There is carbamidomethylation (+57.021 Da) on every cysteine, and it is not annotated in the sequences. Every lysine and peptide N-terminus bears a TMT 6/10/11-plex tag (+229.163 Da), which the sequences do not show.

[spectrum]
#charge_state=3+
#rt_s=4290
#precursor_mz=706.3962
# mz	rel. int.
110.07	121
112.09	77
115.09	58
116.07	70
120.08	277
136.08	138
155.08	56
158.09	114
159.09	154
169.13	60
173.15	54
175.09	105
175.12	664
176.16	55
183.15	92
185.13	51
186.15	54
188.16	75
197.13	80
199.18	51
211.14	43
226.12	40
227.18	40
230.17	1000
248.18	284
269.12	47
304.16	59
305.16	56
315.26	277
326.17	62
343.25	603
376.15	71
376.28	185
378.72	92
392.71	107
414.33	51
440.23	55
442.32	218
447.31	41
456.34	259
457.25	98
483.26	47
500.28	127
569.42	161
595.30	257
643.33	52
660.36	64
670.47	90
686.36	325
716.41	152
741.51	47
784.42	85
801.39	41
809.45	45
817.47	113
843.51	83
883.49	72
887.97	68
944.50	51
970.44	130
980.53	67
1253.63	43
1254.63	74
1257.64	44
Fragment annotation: 175.12 y1 +R | 304.16 y2 +E | 500.28 y4 +PV | 686.36 y5 +W | 801.39 y6 +D | 887.97 y16++ | 343.25 b1 +I | 456.34 b2 +L | 569.42 b3 +L | 670.47 b4 +T | 741.51 b5 +A | 716.41 b12++ | 809.45 b13++ +W | 158.09 y1-NH3 | 483.26 y4-NH3 | 315.26 a1 | 169.13 internal-PV-CO | 197.13 internal-PV | 199.18 internal-LL-CO | 227.18 internal-LL | 326.17 internal-PVE | 112.09 imm(R-NH3) | 120.08 imm(F) | 159.09 imm(W) | 230.17 intact tag
Candidate: ILLTASGGAFRDWPVER (prob. 0.99)
Modified residues: only the fixed ones
Formula: C94[13C]4H154N25[15N]O26
Calculated mass: 2116.1632 Da
Intensity explained: 59%
Backbone bonds with an ion: 10 of 16
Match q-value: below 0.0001
Source protein: 1-deoxy-D-xylulose 5-phosphate reductoisomerase (dxr, Q31N26)
Neutral mass: 2116.167 Da

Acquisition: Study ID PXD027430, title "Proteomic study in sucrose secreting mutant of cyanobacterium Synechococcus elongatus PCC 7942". The sample comes from Synechococcus elongatus PCC 7942 = FACHB-805. Proteomic analysis of a Synechococcus elongatus PCC 7942 strain engineered for inducible sucrose secretion, to see how sucrose export changes the proteome. Samples were TMT-labelled and pooled, so the single run holds several conditions mixed together. Sample conditions: strain: PCC 7942. Digestion enzyme: trypsin. Source instrument: Q Exactive HF.